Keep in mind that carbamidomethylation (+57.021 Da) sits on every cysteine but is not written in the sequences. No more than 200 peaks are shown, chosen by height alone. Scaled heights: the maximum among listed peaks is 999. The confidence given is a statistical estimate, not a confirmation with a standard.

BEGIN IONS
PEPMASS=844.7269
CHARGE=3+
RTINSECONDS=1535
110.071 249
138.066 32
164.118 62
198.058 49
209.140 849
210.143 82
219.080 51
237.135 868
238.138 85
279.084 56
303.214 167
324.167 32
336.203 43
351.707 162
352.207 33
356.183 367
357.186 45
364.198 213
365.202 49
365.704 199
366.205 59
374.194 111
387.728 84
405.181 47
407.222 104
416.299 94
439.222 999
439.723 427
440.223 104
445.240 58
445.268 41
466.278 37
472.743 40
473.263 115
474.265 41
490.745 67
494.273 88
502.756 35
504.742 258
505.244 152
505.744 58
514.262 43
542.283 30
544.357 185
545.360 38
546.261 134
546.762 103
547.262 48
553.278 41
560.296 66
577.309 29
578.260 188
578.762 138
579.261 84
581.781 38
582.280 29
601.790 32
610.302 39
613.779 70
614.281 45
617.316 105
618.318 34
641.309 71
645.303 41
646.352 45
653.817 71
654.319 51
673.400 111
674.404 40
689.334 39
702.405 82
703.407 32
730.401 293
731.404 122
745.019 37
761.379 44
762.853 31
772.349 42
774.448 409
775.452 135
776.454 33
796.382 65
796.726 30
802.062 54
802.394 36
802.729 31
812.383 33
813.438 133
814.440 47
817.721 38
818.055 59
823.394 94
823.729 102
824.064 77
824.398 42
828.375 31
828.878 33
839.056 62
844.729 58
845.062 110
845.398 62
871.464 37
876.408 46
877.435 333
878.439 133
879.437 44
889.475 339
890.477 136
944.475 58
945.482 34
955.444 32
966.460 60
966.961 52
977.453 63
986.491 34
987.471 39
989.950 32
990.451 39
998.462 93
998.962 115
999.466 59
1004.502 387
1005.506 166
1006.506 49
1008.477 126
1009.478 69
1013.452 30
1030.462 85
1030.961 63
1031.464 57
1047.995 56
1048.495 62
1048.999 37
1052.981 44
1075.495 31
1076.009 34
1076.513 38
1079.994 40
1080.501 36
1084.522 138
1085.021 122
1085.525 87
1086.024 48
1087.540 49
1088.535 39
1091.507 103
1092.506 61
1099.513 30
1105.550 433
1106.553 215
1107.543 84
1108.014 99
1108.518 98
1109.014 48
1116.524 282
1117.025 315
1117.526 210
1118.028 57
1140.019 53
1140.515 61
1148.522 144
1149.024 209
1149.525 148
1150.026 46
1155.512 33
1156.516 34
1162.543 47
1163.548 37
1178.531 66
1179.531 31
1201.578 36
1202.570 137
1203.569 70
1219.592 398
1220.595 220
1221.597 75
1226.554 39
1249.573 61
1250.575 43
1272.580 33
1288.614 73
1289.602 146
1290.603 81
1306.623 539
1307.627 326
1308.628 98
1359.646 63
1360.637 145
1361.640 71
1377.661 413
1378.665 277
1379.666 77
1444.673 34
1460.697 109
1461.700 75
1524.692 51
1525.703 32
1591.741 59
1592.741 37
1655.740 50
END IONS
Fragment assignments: 303.214 is y(2) +RK, 416.299 is y(3) +I, 544.357 is y(4) +Q, 673.400 is y(5) +E, 774.448 is y(6) +T, 387.728 is y(6)^2, 889.475 is y(7) +D, 445.240 is y(7)^2, 1004.502 is y(8) +D, 502.756 is y(8)^2, 1105.550 is y(9) +T, 553.278 is y(9)^2, 1219.592 is y(10) +N, 610.302 is y(10)^2, 1306.623 is y(11) +S, 653.817 is y(11)^2, 1377.661 is y(12) +A, 689.334 is y(12)^2, 1524.692 is y(13) +M[+15.9949], 762.853 is y(13)^2, 1655.740 is y(14) +M, 828.375 is y(14)^2, 1030.462 is y(18)^2, 1079.994 is y(19)^2 +V, 1148.522 is y(20)^2 +H, 237.135 is b(2) +HV, 374.194 is b(3) +H, 473.263 is b(4) +V, 560.296 is b(5) +S, 617.316 is b(6) +G, 730.401 is b(7) +L, 365.704 is b(7)^2, 877.435 is b(8) +M[+15.9949], 439.222 is b(8)^2, 1008.477 is b(9) +M, 504.742 is b(9)^2, 1155.512 is b(10) +M[+15.9949], 578.260 is b(10)^2, 1226.554 is b(11) +A, 613.779 is b(11)^2, 871.464 is y(7)-H2O, 986.491 is y(8)-H2O, 987.471 is y(8)-NH3, 1087.540 is y(9)-H2O, 1201.578 is y(10)-H2O, 1202.570 is y(10)-NH3, 601.790 is y(10)-NH3^2, 1288.614 is y(11)-H2O, 1289.602 is y(11)-NH3, 645.303 is y(11)-NH3^2, 1359.646 is y(12)-H2O, 1360.637 is y(12)-NH3, 1460.697 is y(13)-CH4SO, 1591.741 is y(14)-CH4SO, 998.462 is y(18)-CH4SO^2, 1047.995 is y(19)-CH4SO^2, 1116.524 is y(20)-CH4SO^2, 1140.019 is y(20)-NH3^2, 356.183 is b(3)-H2O, 542.283 is b(5)-H2O, 813.438 is b(8)-CH4SO, 944.475 is b(9)-CH4SO, 1091.507 is b(10)-CH4SO, 209.140 is a(2), 445.268 is a(4), 702.405 is a(7), 823.394 is parent-CH4SO^3, 839.056 is parent-NH3^3, 844.729 is parent^3, 219.080 is internal-M[+15.9949]A, 279.084 is internal-M[+15.9949]M, 324.167 is internal-HVS, 336.203 is internal-VHV, 405.181 is internal-SGLM[+15.9949], 110.071 is H immonium, 210.143 is a(2) iso1, 238.138 is b(2) iso1, 357.186 is b(3)-H2O iso1, 366.205 is b(7)^2 iso1, 439.723 is b(8)^2 iso1, 440.223 is b(8)^2 iso2, 474.265 is b(4) iso1, 505.244 is b(9)^2 iso1, 505.744 is b(9)^2 iso2, 545.360 is y(4) iso1, 578.762 is b(10)^2 iso1, 579.261 is b(10)^2 iso2, 614.281 is b(11)^2 iso1, 618.318 is b(6) iso1, 654.319 is y(11)^2 iso1, 674.404 is y(5) iso1, 703.407 is a(7) iso1, 731.404 is b(7) iso1, 775.452 is y(6) iso1, 776.454 is y(6) iso2, 814.440 is b(8)-CH4SO iso1, 823.729 is parent-CH4SO^3 iso1, 824.064 is parent-CH4SO^3 iso2, 824.398 is parent-CH4SO^3 iso3, 828.878 is y(14)^2 iso1, 845.062 is parent^3 iso1, 845.398 is parent^3 iso2, 878.439 is b(8) iso1, 879.437 is b(8) iso2, 890.477 is y(7) iso1, 945.482 is b(9)-CH4SO iso1, 998.962 is y(18)-CH4SO^2 iso1, 999.466 is y(18)-CH4SO^2 iso2, 1005.506 is y(8) iso1, 1006.506 is y(8) iso2, 1009.478 is b(9) iso1, 1030.961 is y(18)^2 iso1, 1031.464 is y(18)^2 iso2, 1048.495 is y(19)-CH4SO^2 iso1, 1048.999 is y(19)-CH4SO^2 iso2, 1080.501 is y(19)^2 iso1, 1088.535 is y(9)-H2O iso1, 1092.506 is b(10)-CH4SO iso1, 1106.553 is y(9) iso1, 1117.025 is y(20)-CH4SO^2 iso1, 1117.526 is y(20)-CH4SO^2 iso2, 1118.028 is y(20)-CH4SO^2 iso3, 1140.515 is y(20)-NH3^2 iso1, 1149.024 is y(20)^2 iso1, 1149.525 is y(20)^2 iso2, 1150.026 is y(20)^2 iso3, 1156.516 is b(10) iso1, 1203.569 is y(10)-NH3 iso1, 1220.595 is y(10) iso1, 1221.597 is y(10) iso2, 1290.603 is y(11)-NH3 iso1, 1307.627 is y(11) iso1, 1308.628 is y(11) iso2, 1361.640 is y(12)-NH3 iso1, 1378.665 is y(12) iso1, 1379.666 is y(12) iso2, 1461.700 is y(13)-CH4SO iso1, 1525.703 is y(13) iso1, 1592.741 is y(14)-CH4SO iso1
Possible peptides:
1) HVHVSGLM[+15.9949]MM[+15.9949]ASNTDDTEQIRK	99%
Elemental formula: C102H170N32O37S3 | Monoisotopic mass: 2531.1567 Da | Explained intensity: 84% | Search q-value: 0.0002 | Residues the ladder does not order: H1-V2, R21-K22

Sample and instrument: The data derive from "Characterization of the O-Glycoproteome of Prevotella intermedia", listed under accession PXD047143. Sampled organism(s): Prevotella intermedia ATCC 25611 = DSM 20706. The peptides result from digestion with trypsin. The mass spectrometer used was Orbitrap Fusion Lumos, with HCD as the fragmentation method.